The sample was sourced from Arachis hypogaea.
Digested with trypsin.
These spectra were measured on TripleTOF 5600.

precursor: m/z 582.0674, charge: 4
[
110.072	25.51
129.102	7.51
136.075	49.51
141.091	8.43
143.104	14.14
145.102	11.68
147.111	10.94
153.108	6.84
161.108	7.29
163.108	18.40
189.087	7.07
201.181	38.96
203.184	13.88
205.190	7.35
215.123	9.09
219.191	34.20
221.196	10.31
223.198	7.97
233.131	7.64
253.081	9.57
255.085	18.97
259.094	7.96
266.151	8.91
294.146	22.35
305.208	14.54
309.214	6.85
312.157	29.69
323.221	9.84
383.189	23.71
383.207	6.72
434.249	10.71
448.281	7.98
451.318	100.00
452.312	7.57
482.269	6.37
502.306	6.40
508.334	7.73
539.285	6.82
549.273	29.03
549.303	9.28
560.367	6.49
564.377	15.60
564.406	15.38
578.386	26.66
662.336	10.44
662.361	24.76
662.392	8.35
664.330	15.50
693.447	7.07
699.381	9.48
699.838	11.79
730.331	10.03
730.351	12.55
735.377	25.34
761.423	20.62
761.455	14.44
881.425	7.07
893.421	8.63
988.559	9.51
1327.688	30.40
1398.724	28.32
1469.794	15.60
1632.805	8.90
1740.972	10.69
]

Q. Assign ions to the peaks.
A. immonium H 110.072 | immonium Y 136.075 | b1 434.249 | y1 451.318 | b2 549.273 | y2 564.406 | b3 662.361 | b9^2 664.330 | y3 693.447 | b11^2 735.377 | b4 761.423 | b13^2 881.425 | b6 988.559 | b9 1327.688 | b10 1398.724 | b12 1632.805

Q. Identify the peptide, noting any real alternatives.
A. [iTRAQ8plex]-EDLVVQSHDAAYEIK[iTRAQ8plex] (prob. 0.99)

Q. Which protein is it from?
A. Allene oxide synthase (Ahy_A03g016596, A0A445E3T0), residues 362 to 376 (other genes whose proteins hold it: 1).

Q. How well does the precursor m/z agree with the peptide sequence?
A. Calculated m/z 582.0691 implies an error of -2.9 ppm.

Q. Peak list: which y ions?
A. y1, y2 and y3.

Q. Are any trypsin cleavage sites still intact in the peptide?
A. Zero missed sites.